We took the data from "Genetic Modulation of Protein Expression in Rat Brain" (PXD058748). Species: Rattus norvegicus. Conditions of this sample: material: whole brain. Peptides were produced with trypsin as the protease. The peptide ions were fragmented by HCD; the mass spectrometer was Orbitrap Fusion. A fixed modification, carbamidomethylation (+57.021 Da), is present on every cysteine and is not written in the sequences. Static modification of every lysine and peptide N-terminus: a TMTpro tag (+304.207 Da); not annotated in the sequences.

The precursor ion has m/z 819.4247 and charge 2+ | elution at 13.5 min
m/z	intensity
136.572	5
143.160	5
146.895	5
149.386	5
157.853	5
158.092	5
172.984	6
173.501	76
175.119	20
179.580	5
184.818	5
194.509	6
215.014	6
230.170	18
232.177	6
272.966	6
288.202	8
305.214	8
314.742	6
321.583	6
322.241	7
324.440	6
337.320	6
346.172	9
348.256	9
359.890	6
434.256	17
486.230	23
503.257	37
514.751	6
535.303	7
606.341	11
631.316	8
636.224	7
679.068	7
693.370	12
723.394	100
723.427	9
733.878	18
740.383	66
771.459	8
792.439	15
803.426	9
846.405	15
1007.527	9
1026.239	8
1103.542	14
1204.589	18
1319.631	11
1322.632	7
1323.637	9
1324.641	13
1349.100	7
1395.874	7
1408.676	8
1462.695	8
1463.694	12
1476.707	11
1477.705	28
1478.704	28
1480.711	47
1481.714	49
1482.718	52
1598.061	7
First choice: ETASVSQQPGSSR
Confidence: near certain
PTMs: only the fixed ones
Formula: C60[13C]7H113N19[15N]2O26
Calculated monoisotopic mass: 1636.8341 Da
Share of listed intensity explained: 22%
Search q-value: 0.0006
Observed mass: 1636.835 Da
Assignments: 158.092 y1-NH3, 175.119 y1, 305.214 intact tag, 434.256 b1, 486.230 y5-NH3, 503.257 y5, 535.303 b2, 606.341 b3, 631.316 y6, 693.370 b4, 792.439 b5, 846.405 y8, 1007.527 b7, 1103.542 y11, 1204.589 y12